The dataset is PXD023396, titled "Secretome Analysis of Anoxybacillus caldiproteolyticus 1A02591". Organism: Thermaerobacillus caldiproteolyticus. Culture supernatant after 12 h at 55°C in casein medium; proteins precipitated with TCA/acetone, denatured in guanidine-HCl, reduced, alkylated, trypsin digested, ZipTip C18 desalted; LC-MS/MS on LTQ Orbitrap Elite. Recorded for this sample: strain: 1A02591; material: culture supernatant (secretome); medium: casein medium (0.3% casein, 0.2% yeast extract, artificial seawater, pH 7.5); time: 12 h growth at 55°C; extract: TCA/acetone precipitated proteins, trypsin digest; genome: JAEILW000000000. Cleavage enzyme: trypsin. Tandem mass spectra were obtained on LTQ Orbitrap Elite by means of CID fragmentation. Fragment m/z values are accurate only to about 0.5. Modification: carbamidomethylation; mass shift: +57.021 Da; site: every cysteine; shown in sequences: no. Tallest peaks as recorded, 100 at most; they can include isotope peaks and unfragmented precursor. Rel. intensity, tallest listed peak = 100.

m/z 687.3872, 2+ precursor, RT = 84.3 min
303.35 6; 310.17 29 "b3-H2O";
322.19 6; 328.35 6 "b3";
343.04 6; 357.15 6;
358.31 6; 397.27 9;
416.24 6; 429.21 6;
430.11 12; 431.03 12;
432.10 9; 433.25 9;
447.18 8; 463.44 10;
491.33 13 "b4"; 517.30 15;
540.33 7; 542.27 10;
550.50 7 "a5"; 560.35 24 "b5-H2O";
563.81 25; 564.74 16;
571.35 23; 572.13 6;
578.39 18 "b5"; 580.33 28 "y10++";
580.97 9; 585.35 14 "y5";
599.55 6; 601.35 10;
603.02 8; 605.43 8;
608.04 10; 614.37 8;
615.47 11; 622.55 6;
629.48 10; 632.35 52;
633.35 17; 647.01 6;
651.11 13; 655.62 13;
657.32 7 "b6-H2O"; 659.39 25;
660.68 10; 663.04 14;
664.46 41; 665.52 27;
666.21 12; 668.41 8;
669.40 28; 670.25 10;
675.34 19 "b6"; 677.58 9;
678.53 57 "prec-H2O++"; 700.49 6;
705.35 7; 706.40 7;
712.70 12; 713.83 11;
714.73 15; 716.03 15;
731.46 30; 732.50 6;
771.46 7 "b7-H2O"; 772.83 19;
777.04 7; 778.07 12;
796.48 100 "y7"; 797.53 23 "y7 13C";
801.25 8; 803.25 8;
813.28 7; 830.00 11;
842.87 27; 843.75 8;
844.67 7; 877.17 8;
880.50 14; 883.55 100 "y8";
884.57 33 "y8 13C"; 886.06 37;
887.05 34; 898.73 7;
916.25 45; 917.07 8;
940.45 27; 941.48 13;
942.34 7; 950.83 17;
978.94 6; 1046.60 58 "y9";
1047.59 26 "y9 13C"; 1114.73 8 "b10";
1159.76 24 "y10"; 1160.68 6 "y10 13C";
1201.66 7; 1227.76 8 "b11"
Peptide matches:
* LTIYSPNPDLLK | 99%
Monoisotopic mass: 1372.7602 Da; Precursor error: -0.3 ppm; Cleavages seen: 8 of 11; Precursor neutral mass: 1372.760 Da; Termini: one end was not made by the enzyme; Order not fixed by the main ion series: L1-T2, P8-L10